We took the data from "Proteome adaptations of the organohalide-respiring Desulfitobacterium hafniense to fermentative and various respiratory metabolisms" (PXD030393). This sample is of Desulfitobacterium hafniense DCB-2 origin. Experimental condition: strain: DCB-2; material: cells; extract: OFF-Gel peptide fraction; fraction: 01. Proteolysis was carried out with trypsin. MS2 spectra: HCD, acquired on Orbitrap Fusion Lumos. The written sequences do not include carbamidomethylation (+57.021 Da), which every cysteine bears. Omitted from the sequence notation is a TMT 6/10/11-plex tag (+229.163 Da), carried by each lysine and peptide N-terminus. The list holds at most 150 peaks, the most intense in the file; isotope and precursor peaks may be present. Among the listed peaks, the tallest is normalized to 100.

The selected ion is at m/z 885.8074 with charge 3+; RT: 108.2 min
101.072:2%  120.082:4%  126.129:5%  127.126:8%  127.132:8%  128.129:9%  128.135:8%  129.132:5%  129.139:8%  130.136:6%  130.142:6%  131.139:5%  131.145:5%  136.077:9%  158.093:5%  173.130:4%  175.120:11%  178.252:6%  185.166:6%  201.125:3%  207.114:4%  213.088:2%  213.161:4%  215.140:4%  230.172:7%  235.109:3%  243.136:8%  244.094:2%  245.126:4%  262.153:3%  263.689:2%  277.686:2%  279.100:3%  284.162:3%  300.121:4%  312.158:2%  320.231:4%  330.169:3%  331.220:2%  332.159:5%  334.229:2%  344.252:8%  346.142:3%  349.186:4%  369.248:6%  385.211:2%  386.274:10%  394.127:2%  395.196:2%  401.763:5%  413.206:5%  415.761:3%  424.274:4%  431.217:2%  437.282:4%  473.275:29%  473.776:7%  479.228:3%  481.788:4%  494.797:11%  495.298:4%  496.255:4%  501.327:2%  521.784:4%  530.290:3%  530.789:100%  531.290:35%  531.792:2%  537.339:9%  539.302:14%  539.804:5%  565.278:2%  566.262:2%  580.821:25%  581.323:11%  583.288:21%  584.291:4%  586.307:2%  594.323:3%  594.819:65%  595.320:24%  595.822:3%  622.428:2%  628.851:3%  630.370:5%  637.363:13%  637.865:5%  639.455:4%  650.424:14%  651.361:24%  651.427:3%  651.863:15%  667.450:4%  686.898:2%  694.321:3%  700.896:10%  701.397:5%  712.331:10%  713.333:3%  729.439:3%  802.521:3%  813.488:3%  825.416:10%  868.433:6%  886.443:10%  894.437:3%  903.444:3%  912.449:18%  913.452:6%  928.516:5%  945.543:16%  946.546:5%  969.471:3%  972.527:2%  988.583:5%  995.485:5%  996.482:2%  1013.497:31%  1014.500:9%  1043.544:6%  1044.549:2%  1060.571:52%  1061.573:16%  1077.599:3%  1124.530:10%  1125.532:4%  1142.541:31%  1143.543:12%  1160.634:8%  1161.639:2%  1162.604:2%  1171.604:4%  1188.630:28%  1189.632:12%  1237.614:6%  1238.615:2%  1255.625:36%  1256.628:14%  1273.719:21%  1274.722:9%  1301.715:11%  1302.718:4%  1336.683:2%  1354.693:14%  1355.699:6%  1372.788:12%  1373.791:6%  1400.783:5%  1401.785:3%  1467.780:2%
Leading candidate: RPALYDDQLVIETSLESFSSR
P(correct): 0.99
Molecular formula: C114[13C]4H188N29[15N]O39 | Precursor mass error: +9.4 ppm | Explained intensity: 83% | Cleavages seen: 19 of 20 | Precursor neutral mass: 2654.400 Da
Fragment ions:
101.072 → Q immonium
120.082 → F immonium
126.129 → reporter
127.126 → reporter
127.132 → reporter
128.129 → reporter
128.135 → reporter
129.132 → reporter
129.139 → reporter
130.136 → reporter
130.142 → reporter
131.139 → reporter
131.145 → reporter
136.077 → Y immonium
158.093 → y1-NH3
173.130 → internal SL-CO
175.120 → y1
185.166 → internal LV-CO
201.125 → internal SL
207.114 → internal SF-CO
213.161 → internal LV
215.140 → internal IE-CO
230.172 → cleaved tag
235.109 → internal SF
243.136 → internal IE
244.094 → internal DQ
245.126 → y2-NH3
262.153 → y2
277.686 → b3²⁺
279.100 → internal YD
312.158 → internal SLE-H2O
330.169 → internal SLE
332.159 → y3-NH3
334.229 → b4²⁺
349.186 → y3
386.274 → b1
394.127 → internal YDD
415.761 → b5²⁺
431.217 → internal IETS
473.275 → b6²⁺
473.776 → b6²⁺ M+1
479.228 → y4-NH3
496.255 → y4
521.784 → b7-H2O²⁺
530.789 → b7²⁺
531.290 → b7²⁺ M+1
531.792 → b7²⁺ M+2
537.339 → b3-NH3
565.278 → y5-H2O
566.262 → y5-NH3
583.288 → y5
584.291 → y5 M+1
586.307 → b8-NH3²⁺
594.819 → b8²⁺
595.320 → b8²⁺ M+1
595.822 → b8²⁺ M+2
639.455 → a4
650.424 → b4-NH3
651.361 → b9²⁺
651.427 → b4-NH3 M+1
651.863 → b9²⁺ M+1
667.450 → b4
694.321 → y6-H2O
700.896 → b10²⁺
701.397 → b10²⁺ M+1
712.331 → y6
713.333 → y6 M+1
813.488 → b5-NH3
825.416 → y7
894.437 → y8-H2O
912.449 → y8
913.452 → y8 M+1
928.516 → b6-NH3
945.543 → b6
946.546 → b6 M+1
995.485 → y9-H2O
996.482 → y9-H2O M+1
1013.497 → y9
1014.500 → y9 M+1
1043.544 → b7-NH3
1044.549 → b7-NH3 M+1
1060.571 → b7
1061.573 → b7 M+1
1124.530 → y10-H2O
1125.532 → y10-H2O M+1
1142.541 → y10
1143.543 → y10 M+1
1160.634 → a8
1161.639 → a8 M+1
1171.604 → b8-NH3
1188.630 → b8
1189.632 → b8 M+1
1237.614 → y11-H2O
1238.615 → y11-H2O M+1
1255.625 → y11
1256.628 → y11 M+1
1273.719 → a9
1274.722 → a9 M+1
1301.715 → b9
1302.718 → b9 M+1
1336.683 → y12-H2O
1354.693 → y12
1355.699 → y12 M+1
1372.788 → a10
1373.791 → a10 M+1
1400.783 → b10
1401.785 → b10 M+1
1467.780 → y13